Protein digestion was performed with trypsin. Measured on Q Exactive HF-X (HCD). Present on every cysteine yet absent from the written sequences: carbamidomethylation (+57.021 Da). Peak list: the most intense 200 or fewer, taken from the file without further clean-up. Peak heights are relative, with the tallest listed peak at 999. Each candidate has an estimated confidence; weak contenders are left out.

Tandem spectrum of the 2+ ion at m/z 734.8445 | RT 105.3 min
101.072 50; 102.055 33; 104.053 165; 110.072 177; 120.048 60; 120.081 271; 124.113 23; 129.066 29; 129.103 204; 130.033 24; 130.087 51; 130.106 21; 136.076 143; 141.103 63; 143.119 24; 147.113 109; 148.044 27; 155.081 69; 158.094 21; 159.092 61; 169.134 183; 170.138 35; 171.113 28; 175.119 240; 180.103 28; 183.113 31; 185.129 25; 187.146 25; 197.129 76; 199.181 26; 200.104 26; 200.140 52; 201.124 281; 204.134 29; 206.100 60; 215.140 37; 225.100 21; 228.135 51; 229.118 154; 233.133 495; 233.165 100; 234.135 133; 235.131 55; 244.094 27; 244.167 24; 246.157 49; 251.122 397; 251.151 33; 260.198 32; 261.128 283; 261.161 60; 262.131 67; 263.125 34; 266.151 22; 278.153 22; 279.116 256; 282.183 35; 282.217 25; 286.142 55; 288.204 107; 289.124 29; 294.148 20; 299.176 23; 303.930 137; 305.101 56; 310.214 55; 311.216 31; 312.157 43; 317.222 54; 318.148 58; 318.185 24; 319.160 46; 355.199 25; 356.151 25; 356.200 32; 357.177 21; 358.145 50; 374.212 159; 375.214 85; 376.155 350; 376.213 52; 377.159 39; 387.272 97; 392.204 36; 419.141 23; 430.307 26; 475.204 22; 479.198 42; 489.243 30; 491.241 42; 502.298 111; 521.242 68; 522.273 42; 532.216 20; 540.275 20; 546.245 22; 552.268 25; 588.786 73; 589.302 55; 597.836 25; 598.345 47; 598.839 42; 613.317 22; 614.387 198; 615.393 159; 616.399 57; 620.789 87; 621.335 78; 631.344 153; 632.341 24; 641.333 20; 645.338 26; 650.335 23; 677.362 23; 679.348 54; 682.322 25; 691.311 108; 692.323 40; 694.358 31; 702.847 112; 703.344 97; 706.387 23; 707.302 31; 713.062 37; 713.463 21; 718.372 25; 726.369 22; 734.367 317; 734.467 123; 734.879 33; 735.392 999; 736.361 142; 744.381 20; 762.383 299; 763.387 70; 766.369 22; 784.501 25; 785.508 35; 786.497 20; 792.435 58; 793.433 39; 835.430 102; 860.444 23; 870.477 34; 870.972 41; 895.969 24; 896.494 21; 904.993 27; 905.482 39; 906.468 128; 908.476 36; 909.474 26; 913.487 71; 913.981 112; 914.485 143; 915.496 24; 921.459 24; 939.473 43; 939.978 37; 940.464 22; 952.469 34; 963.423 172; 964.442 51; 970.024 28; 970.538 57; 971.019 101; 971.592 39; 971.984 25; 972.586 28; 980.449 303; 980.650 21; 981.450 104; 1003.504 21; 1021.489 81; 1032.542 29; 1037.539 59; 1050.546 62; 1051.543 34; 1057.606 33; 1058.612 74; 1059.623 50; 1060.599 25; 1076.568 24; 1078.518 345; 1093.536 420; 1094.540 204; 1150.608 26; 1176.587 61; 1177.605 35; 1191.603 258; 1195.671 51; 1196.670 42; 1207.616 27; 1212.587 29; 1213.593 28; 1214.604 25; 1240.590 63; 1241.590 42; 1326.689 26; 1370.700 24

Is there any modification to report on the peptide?
Yes. On the peptide: oxidation on M3 and dioxidation on W5.

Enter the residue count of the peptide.
11 residues in total.

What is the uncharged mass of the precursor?
(m/z − 1.00728) × 2 = 1467.674 Da.

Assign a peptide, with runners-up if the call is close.
DLM[Oxidation]LW[Dioxidation]MEDVIR (90%)

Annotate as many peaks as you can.
102.06 = imm(E) | 104.05 = imm(M) | 158.09 = y1-NH3 | 159.09 = imm(W) | 175.12 = y1 | 201.12 = a2 | 229.12 = b2 | 288.20 = y2 | 312.16 = b3-CH4SO | 358.15 = b3-H2O | 374.21 = internal LM[Oxidation]L | 375.21 = internal LM[Oxidation]L isotope | 376.16 = b3 | 377.16 = b3 isotope | 387.27 = y3 | 479.20 = internal M[Oxidation]LW[Dioxidation] | 489.24 = b4 | 502.30 = y4 | 588.79 = y9-CH4SO++ | 620.79 = y9++ | 631.34 = y5 | 702.85 = p-CH4SO++ | 703.34 = p-CH4SO++ isotope | 707.30 = b5 | 762.38 = y6 | 763.39 = y6 isotope | 963.42 = y7-NH3 | 980.45 = y7 | 981.45 = y7 isotope | 1093.54 = y8 | 1094.54 = y8 isotope